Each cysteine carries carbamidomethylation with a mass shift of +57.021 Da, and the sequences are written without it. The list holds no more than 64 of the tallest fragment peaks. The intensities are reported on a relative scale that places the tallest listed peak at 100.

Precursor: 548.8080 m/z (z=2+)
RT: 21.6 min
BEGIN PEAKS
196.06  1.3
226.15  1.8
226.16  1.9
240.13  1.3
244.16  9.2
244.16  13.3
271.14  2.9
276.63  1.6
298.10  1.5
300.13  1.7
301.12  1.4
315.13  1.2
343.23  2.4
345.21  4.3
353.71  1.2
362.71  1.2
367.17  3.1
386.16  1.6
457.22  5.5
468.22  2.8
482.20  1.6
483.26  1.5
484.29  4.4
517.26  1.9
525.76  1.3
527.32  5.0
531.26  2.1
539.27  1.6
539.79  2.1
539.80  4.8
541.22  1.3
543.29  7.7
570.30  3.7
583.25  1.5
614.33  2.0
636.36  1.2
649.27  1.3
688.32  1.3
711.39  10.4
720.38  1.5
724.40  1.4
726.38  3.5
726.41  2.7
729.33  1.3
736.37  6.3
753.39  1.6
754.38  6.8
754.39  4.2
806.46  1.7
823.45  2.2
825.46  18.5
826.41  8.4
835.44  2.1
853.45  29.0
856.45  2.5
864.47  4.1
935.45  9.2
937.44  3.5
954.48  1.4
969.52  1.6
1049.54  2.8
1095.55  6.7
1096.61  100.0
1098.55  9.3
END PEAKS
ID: EGNRLPSVPK
Reliability: very strong
Formula: C47H81N15O15
Precursor error: -2.0 ppm
Matched intensity: 57%
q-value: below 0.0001
Observed mass: 1095.601 Da
Fragment assignments: 244.16 y2 | 301.12 b3 | 343.23 y3 | 457.22 b4 | 484.29 y9++ | 527.32 y5 | 539.80 prec-H2O++ | 570.30 b5 | 736.37 b7-H2O | 754.39 b7 | 825.46 a8 | 835.44 b8-H2O | 853.45 b8 | 1096.61 prec

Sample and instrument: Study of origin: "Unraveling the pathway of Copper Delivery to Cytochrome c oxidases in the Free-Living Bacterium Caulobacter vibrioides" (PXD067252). Sample organism: Caulobacter vibrioides NA1000. Sample details: strain: NA1000; material: whole cells. The proteins had been digested by trypsin. The data come from timsTOF Pro.